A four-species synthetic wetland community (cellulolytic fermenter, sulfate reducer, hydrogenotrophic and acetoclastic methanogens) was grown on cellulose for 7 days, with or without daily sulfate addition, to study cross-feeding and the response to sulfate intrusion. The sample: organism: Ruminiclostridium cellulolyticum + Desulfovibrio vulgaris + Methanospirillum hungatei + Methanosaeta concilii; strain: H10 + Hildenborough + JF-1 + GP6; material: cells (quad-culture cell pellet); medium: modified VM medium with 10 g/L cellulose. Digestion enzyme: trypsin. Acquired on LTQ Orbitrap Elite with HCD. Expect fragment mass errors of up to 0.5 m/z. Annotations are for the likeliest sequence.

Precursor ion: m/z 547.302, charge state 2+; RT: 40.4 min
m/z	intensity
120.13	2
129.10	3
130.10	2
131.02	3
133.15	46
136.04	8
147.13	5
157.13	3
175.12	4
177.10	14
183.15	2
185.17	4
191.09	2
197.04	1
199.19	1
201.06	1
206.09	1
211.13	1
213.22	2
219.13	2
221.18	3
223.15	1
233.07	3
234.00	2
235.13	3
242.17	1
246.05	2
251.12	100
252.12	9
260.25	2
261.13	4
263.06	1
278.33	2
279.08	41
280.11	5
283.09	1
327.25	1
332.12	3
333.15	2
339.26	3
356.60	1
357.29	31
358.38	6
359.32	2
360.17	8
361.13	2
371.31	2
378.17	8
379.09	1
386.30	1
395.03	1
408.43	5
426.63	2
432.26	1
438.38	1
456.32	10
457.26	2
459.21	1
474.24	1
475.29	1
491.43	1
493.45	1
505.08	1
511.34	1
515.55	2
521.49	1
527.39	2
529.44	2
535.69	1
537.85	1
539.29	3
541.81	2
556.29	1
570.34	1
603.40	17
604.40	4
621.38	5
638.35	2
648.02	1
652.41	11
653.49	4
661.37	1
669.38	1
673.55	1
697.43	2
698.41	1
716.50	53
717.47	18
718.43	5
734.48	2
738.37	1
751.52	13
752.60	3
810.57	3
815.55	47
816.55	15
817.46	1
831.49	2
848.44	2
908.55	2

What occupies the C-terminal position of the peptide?
K, that is, lysine.

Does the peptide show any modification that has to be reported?
Yes. Present: oxidation on M5.

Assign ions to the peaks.
  147.13 y1 +K
  260.25 y2 +L
  357.29 y3 +P
  456.32 y4 +V
  603.40 y5 +M[Oxidation]
  716.50 y6 +L
  815.55 y7 +V
  408.43 y7^2
  279.08 b2 +DY
  378.17 b3 +V
  638.35 b5 +LM[Oxidation]
  129.10 y1-H2O
  339.26 y3-H2O
  261.13 b2-H2O
  360.17 b3-H2O
  251.12 a2
  136.04 imm Y
  358.38 y3 M+1
  379.09 b3 M+1
  457.26 y4 M+1
  604.40 y5 M+1
  717.47 y6 M+1
  816.55 y7 M+1

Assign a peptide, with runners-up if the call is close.
1) DYVLM[Oxidation]VPLK (confidence 99%)

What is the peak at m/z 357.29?
m/z 357.29, ion y3, the last 3 residues (PLK), charge 1+.

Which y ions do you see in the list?
y1, y2, y3, y4, y5, y6 and y7.

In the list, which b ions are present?
b2, b3 and b5.